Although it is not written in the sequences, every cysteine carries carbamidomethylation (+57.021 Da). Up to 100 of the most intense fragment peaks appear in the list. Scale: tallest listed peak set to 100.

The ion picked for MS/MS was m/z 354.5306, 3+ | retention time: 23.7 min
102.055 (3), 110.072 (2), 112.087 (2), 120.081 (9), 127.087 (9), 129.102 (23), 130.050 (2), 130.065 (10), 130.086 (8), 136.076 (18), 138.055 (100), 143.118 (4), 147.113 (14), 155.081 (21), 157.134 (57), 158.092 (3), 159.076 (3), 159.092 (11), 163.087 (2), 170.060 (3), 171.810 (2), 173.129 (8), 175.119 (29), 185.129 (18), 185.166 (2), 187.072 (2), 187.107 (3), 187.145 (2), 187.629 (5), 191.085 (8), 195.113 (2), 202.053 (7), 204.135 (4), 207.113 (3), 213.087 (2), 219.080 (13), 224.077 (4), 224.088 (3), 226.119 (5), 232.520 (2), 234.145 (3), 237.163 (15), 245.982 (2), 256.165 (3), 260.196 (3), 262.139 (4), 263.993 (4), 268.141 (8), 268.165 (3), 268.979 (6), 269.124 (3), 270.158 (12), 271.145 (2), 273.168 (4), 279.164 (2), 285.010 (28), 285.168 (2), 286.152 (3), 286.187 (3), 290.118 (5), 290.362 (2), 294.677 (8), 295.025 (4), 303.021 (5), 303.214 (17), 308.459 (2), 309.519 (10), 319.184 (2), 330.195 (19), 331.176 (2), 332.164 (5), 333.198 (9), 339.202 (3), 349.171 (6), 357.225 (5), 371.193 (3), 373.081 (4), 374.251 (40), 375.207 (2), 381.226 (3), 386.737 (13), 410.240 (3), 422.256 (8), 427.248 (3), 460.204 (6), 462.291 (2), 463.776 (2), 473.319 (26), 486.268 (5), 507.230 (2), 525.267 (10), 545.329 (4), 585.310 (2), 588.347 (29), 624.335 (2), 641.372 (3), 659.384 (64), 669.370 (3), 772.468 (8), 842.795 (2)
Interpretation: ASMLAATLQR - firm
Chemical formula: C44H80N14O14S | Calculated mass: 1060.5699 Da | Precursor error: +0.1 ppm | Share of listed intensity explained: 22% | Bond coverage: 5 of 9 | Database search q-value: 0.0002 | Observed mass: 1060.570 Da | Order not fixed by the main ion series: A1-S2, A6-Q9
Annotated peaks:
ion	m/z
Imm-R-17	112.087
y1-17	158.092
b2	159.076
y1	175.119
LAA internal	256.165
y2-18	285.168
y2-17	286.152
b3	290.118
y5^2	294.677
y6^2	330.195
SML internal	332.164
y7^2	386.737
y5	588.347
y6-18	641.372
y6	659.384
y7	772.468

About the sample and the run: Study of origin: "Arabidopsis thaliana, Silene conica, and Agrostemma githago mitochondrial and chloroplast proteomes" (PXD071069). Sample details: organism: Arabidopsis thaliana; strain: Col-0; material: purified chloroplasts from rosette leaves; time: about 9 weeks after sowing; medium: potting mix, short day (10 h light); extract: PreOmics iST lysis, S-trap tryptic digest. Digestion protease: trypsin. Acquisition details: instrument Q Exactive HF, fragmentation HCD.